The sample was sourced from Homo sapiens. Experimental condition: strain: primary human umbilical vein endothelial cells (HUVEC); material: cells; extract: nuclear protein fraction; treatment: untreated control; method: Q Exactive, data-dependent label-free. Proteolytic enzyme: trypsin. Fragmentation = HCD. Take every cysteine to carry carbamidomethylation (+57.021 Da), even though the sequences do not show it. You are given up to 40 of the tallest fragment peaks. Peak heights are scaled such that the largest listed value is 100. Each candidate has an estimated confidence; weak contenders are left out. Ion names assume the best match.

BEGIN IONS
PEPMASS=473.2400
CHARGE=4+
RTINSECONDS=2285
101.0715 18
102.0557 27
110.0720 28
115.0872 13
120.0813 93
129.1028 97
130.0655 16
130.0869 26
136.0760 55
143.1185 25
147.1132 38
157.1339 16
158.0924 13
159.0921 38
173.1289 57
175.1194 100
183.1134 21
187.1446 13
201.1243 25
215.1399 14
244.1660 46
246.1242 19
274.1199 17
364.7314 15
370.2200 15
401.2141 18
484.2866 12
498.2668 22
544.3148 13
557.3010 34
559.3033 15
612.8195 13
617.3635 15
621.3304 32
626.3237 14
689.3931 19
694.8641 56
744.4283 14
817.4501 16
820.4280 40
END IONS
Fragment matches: 175.1194 y1 | 401.2141 y3 | 498.2668 y4 | 626.3237 y6 | 820.4280 y8 | 557.3010 y10^2 | 621.3304 y11^2 | 694.8641 y12^2 | 158.0924 y1-NH3 | 612.8195 y11-NH3^2 | 201.1243 a2 | 246.1242 internal SW-CO | 274.1199 internal SW | 101.0715 Imm-Q | 102.0557 Imm-E | 110.0720 Imm-H | 120.0813 Imm-F | 159.0921 Imm-W
Top candidate: LN[+0.9840]SWFQHRPPGAPPER
Chance of being right: 98%
Other possibilities: none
Modified residues: deamidation on N2; Monoisotopic mass: 1888.9333 Da; Precursor error: -1.3 ppm; Share of listed intensity explained: 52%; Order taken from the database: L1-W4, H7-R8, G11-A12, P14-E15